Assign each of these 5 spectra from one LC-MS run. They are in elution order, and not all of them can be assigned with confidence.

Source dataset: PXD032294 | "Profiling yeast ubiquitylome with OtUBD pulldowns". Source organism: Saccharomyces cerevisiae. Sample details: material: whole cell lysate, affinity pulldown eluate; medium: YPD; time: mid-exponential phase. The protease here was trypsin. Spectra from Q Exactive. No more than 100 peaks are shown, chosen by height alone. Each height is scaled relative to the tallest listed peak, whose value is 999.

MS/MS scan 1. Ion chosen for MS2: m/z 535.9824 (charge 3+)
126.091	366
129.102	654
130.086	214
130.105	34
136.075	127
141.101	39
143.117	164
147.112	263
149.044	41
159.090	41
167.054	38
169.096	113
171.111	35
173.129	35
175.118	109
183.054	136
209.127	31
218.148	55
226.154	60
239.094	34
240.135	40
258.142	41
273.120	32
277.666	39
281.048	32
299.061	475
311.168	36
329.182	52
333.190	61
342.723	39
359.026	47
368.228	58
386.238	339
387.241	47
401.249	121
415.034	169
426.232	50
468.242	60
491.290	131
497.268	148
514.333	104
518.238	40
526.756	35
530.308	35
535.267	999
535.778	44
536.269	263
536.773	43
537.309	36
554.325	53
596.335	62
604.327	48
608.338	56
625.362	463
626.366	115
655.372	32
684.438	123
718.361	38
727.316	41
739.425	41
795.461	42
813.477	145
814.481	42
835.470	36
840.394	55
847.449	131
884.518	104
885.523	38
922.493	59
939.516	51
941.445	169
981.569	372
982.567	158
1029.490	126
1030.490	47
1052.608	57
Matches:
1) KSLNKINNLYASLK, 50%
Peaks accounted for: 129.102 (y1-H2O), 130.086 (y1-NH3), 130.105 (y1-H2O isotope), 136.075 (immonium Y), 147.112 (y1), 277.666 (b5-NH3^2+), 342.723 (b6^2+), 426.232 (b4-NH3), 530.308 (prec-NH3^3+), 554.325 (b5-NH3), 684.438 (b6), 739.425 (y13^2+), 922.493 (y8)

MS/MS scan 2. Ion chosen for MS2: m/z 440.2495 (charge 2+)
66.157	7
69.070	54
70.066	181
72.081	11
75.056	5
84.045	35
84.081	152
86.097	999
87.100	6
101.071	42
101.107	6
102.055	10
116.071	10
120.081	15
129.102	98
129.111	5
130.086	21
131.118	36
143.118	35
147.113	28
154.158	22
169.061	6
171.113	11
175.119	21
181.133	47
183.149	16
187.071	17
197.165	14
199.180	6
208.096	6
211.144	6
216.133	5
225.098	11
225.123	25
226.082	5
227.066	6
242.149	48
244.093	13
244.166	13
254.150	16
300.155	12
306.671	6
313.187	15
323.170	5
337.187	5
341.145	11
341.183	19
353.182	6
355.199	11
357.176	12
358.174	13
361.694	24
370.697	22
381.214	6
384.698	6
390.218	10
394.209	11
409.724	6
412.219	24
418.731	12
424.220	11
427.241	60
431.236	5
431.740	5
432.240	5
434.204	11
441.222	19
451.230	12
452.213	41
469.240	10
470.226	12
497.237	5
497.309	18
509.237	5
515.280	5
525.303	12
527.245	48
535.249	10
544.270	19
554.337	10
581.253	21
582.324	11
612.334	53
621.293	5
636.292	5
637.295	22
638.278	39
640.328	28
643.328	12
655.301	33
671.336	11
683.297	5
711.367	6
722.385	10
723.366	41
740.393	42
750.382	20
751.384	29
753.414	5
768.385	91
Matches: not identified

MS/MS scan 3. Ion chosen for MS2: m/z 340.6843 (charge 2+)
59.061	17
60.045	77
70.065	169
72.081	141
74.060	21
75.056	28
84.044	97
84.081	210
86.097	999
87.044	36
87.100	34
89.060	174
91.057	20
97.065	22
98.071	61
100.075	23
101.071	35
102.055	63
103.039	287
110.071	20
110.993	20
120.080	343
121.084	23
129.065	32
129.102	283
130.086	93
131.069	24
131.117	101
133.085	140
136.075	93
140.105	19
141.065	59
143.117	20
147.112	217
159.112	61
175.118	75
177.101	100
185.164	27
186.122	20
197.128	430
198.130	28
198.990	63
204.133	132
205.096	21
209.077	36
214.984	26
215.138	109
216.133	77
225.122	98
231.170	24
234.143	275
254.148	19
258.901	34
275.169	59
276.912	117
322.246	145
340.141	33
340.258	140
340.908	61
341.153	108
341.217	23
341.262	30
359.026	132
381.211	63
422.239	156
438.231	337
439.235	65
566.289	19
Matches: unassigned

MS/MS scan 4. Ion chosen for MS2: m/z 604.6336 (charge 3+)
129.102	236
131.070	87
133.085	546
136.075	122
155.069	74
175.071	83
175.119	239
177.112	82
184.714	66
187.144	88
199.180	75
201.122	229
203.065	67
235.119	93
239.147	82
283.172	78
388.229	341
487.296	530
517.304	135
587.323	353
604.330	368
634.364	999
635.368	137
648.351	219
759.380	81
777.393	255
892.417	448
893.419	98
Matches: no peptide assigned

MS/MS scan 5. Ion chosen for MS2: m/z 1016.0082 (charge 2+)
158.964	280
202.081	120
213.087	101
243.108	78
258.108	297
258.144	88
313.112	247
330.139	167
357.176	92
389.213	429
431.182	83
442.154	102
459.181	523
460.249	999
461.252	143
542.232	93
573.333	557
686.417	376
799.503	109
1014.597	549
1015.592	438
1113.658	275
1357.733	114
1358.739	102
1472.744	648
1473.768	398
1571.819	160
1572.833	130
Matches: none found